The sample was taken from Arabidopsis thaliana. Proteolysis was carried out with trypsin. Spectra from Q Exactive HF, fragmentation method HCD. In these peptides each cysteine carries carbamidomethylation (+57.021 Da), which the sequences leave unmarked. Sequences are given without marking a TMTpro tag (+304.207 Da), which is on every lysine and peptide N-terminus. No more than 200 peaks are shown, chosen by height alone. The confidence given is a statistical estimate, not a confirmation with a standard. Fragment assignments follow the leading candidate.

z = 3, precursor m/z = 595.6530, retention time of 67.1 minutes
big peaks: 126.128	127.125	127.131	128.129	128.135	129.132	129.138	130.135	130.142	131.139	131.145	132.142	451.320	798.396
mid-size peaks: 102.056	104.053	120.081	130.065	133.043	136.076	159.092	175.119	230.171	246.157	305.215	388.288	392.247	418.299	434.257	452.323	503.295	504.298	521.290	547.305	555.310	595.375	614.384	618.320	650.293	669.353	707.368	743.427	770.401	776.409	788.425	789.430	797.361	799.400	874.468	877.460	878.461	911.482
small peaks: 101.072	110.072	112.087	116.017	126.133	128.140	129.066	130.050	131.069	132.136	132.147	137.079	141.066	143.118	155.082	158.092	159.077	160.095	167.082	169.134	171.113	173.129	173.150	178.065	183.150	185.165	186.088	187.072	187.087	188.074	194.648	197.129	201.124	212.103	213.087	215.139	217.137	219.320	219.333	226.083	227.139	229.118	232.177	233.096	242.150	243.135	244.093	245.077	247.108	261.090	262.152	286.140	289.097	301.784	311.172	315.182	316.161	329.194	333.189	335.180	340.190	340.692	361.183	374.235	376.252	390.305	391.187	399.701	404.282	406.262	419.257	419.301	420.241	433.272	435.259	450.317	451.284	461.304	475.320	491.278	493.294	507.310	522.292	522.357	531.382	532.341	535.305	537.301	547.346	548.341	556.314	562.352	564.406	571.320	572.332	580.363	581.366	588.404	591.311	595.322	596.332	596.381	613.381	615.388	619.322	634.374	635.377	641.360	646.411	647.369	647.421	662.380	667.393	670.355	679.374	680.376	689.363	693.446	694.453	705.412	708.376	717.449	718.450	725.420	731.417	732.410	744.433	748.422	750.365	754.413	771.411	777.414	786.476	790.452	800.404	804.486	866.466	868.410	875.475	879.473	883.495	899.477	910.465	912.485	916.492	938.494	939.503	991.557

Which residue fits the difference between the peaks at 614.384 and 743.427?
Taking the difference yields 129.043, in agreement with glutamate (E), residue mass 129.043.

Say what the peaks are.
y1 (451.32), y2 (614.38), y3 (743.43), y4 (874.47), b1 (392.25), b2 (555.31), b3 (669.35), b4 (798.40), b5 (911.48), y3-H2O (725.42), b2-H2O (537.30), a3 (641.36), a4 (770.40), imm. E (102.06), imm. M (104.05), imm. Y (136.08), cleaved tag (305.22), tag reporter (126.13), tag reporter (126.13), tag reporter (127.13), tag reporter (127.13), tag reporter (128.13), tag reporter (128.14), tag reporter (128.14), tag reporter (129.13), tag reporter (129.14), tag reporter (130.14), tag reporter (130.14), tag reporter (131.14), tag reporter (131.15), tag reporter (132.14), tag reporter (132.14), tag reporter (132.15), imm. Y M+1 (137.08), y1 M+1 (452.32), b2 M+1 (556.31), y2 M+1 (615.39), b3 M+1 (670.36), y3 M+1 (744.43), a4 M+1 (771.41), b4 M+1 (799.40), b4 M+2 (800.40), y4 M+1 (875.48), b5 M+1 (912.49)

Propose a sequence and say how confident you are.
SYNELMEYK
Confidence: 99%
Probable co-eluting peptide: TEVADGLVLEK/3 at m/z 594.69, with b2 (535.31), y2 (580.36), b3 (634.37), y3 (693.45), b4 (705.41), b6 (877.46)